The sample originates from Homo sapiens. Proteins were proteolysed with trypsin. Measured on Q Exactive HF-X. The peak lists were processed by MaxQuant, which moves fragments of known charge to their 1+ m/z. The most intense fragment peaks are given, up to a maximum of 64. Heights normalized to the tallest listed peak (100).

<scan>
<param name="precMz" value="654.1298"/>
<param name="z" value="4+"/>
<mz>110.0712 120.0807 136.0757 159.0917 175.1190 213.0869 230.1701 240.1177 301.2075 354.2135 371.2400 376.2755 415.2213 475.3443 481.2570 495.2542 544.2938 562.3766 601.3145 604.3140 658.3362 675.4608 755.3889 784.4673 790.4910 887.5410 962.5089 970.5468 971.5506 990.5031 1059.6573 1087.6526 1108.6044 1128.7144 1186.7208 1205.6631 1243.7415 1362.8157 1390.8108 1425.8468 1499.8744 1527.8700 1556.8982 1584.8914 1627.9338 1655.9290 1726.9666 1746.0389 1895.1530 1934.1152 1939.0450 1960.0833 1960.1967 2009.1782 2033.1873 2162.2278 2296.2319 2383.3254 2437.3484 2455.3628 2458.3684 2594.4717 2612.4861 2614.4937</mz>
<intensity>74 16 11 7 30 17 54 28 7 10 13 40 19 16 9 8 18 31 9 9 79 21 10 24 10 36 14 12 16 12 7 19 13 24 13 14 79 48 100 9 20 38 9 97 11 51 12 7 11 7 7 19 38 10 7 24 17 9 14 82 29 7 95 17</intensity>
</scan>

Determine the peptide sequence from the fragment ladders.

For the precursor at m/z 654.1298 in charge state 4+, the neutral mass is 2612.490 Da.

Stepping through the y ions from the C-terminus, beginning from water plus a proton (19.018):
y1 376.2755: +357.2577 = K(+229.16)
y2 475.3443: +99.0688 = V
y3 562.3766: +87.0323 = S
y4 675.4608: +113.0842 = L/I
y5 790.4910: +115.0302 = D
y6 887.5410: +97.0500 = P
Remainder from the last y ion to MH+: 1725.96 = a stretch of undetermined residues

b series, N-terminal end first, starting from the mass of a proton (1.007):
b 1087.6526: +1086.6453 = a stretch of undetermined residues
b 1186.7208: +99.0682 = V
b 1243.7415: +57.0207 = G
b 1390.8108: +147.0693 = F
b 1527.8700: +137.0592 = H
b 1584.8914: +57.0214 = G
b 1655.9290: +71.0376 = A
b 1726.9666: +71.0376 = A
b 1939.0450: +212.0784 = a mass that would fit D + P

Partial sequence: [1086.6453 Da]VGFHGAAPDLSVK[TMT6plex]. L = Leu or Ile.

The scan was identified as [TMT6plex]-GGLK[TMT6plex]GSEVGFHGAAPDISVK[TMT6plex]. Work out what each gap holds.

- [TMT6plex]-GGLK[TMT6plex]GSE: calculated 1086.644, observed 1086.6453
Its calculated mass is 2612.489 Da, and the precursor gives 2612.490.

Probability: 99%
Labelled peaks: 110.07 (H immonium), 120.08 (F immonium), 213.09 (internal-PD), 230.17 (tag ion), 376.28 (y1), 415.22 (internal-DISV), 475.34 (y2), 562.38 (y3), 675.46 (y4), 790.49 (y5), 887.54 (y6), 1059.66 (a7), 1087.65 (b7), 1186.72 (b8), 1243.74 (b9), 1362.82 (a10), 1390.81 (b10), 1499.87 (a11), 1527.87 (b11), 1556.90 (a12), 1584.89 (b12), 1627.93 (a13), 1655.93 (b13), 1726.97 (b14), 1939.05 (b16)